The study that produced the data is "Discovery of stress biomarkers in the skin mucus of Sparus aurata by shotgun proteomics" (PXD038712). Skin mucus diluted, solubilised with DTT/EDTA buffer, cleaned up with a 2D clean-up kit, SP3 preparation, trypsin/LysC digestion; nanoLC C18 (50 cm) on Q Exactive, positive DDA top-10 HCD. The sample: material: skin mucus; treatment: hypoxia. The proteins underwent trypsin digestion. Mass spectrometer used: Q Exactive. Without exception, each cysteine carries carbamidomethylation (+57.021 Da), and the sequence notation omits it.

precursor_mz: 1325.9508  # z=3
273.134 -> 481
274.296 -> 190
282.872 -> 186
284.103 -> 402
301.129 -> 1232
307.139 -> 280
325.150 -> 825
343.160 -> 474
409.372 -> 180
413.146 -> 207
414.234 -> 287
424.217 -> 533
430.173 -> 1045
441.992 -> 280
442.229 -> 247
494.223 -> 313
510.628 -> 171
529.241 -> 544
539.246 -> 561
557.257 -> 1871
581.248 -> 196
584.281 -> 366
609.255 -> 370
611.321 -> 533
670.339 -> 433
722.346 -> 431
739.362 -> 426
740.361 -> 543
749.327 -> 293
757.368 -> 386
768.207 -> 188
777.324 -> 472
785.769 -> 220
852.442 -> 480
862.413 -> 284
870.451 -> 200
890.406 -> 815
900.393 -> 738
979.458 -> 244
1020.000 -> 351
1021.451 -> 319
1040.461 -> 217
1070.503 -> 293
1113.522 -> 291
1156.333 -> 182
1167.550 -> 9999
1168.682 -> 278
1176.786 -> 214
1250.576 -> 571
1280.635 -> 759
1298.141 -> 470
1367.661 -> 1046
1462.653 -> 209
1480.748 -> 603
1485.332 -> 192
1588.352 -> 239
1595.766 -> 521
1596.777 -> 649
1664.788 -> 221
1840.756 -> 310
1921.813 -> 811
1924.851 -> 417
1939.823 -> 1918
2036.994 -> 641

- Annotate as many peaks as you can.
  611.32  y5
740.36  y6 +E
900.39  y7 +C
1070.50  y9 +GI
1167.55  y10 +P
584.28  y10 2+
1280.64  y11 +I
1367.66  y12 +S
1480.75  y13 +L
1595.77  y14 +D
2036.99  y19
301.13  b2 +NW
430.17  b3 +E
529.24  b4 +V
1113.52  b9
1250.58  b10 +H
1462.65  b12 +PD
1840.76  b15 +MCS
1939.82  b16 +V
722.35  y6-H2O
284.10  b2-NH3
413.15  b3-NH3
1921.81  b16-H2O
273.13  a2
343.16  int PGST
442.23  int PGSTV
557.26  int PGSTVD
1596.78  y14 M+1

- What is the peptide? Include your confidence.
  NWEVLDDLQHPDMCSVPGSTVDLSIPGICEGYLMK
Est. probability: 99%

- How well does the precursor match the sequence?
  From the calculated m/z, 1325.9472, an error of +2.7 ppm follows.

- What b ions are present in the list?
  b2, b3, b4, b9, b10, b12, b15 and b16.